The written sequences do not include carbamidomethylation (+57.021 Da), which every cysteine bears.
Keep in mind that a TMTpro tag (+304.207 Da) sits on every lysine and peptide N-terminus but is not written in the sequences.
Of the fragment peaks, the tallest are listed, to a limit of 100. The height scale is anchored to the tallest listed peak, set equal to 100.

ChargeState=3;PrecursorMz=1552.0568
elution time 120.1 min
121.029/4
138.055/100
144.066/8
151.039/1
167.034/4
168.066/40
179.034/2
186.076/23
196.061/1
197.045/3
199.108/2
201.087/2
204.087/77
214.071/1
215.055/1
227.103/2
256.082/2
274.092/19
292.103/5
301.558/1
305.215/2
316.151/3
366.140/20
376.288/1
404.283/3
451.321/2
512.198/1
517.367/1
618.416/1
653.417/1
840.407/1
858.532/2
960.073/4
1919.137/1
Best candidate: VLTLANFTTK carrying about 2936 Da of N-glycan of unsettled composition, taking the precursor as the M+2 isotope peak (90%)
Neutral mass: 4653.149 Da
Ion assignments: 138.055 [HexNAc fragment oxonium]; 204.087 [HexNAc oxonium]; 168.066 [HexNAc-2H2O oxonium]; 186.076 [HexNAc-H2O oxonium]; 366.140 [HexHexNAc oxonium]; 274.092 [NeuAc-H2O oxonium]; 144.066 [HexNAc fragment oxonium]; 292.103 [NeuAc oxonium]; 960.073 [Y1(2+)]; 404.283 [b(1)]; 451.321 [y(1)]; 858.532 [Y0(2+)]; 305.215 [intact tag]; 618.416 [b(3)]; 517.367 [b(2)]; 376.288 [a(1)]; 512.198 [HexHexNAcFuc oxonium]; 653.417 [y(3)]; 1919.137 [Y1]

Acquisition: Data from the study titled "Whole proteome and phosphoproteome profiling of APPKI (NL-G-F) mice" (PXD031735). Biological source: Mus musculus. The sample: material: brain. Proteins were digested with trypsin. Mass spectrometer: Q Exactive HF. Fragmentation method: HCD.